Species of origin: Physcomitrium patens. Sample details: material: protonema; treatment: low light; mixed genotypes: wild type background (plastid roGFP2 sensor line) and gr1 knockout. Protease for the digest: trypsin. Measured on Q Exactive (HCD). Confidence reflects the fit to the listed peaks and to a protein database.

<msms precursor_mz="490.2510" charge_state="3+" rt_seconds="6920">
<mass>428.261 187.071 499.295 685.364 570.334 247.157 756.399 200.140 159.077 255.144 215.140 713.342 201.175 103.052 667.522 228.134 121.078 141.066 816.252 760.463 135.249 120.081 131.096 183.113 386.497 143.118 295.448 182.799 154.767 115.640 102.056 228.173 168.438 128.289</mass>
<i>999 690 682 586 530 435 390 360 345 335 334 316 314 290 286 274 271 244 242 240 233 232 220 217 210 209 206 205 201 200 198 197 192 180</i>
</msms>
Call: ADEAVGAVADAAGVPR
P(correct): 0.90
Alternatives: none found
PTMs: none
Chemical formula: C61H101N19O23
Precursor error: -0.4 ppm
Intensity explained: 48%
Bonds covered: 6 of 15
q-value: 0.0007
From protein: NAD(P)-binding domain-containing protein (LOC112292593, A0A7I4F661)
Taxon: Physcomitrium patens
Measured neutral mass: 1467.731 Da
Order taken from the database: A1-D2, E3-V8, G13-R16
Fragment ions: 428.261 is y4 | 499.295 is y5 | 570.334 is y6 | 685.364 is y7 | 756.399 is y8 | 187.071 is b2 | 713.342 is b8 | 255.144 is y2-NH3 | 159.077 is a2 | 228.134 is AVG internal | 102.056 is immonium E